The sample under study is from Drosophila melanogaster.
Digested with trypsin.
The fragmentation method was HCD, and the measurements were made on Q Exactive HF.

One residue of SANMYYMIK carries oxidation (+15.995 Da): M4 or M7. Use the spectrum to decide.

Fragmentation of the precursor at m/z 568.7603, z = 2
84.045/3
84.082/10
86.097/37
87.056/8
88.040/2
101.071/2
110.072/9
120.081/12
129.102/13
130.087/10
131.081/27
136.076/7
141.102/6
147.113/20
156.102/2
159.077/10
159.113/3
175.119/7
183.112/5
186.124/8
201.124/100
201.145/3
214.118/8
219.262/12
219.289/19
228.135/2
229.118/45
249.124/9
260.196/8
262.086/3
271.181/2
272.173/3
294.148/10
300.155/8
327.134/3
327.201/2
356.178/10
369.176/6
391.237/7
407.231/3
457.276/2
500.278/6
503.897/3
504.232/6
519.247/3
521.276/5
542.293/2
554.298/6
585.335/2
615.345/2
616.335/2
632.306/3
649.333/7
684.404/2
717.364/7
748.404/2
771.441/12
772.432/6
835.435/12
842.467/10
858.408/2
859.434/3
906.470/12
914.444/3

Agreement with y3 at 391.237, y4 at 554.298 and y5 at 717.364 is found for M4 but not for M7. The residue carrying it is M4: SANM[Oxidation]YYMIK.

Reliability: confident, 99%
Peak identities: 147.113: y1, 260.196: y2, 391.237: y3, 554.298: y4, 717.364: y5, 159.077: b2, 129.102: y1-H2O, 130.087: y1-NH3, 914.444: y7-CH4SO, 131.081: a2, 84.082: imm. K-NH3, 86.097: imm. L/I, 87.056: imm. N, 136.076: imm. Y
Likely co-fragmented peptide: DLASVQNLM[Oxidation]K [z=2] - 229.118: b2, 294.148: y2, 300.155: b3, 407.231: y3, 521.276: y4, 649.333: y5, 748.404: y6, 835.435: y7, 906.470: y8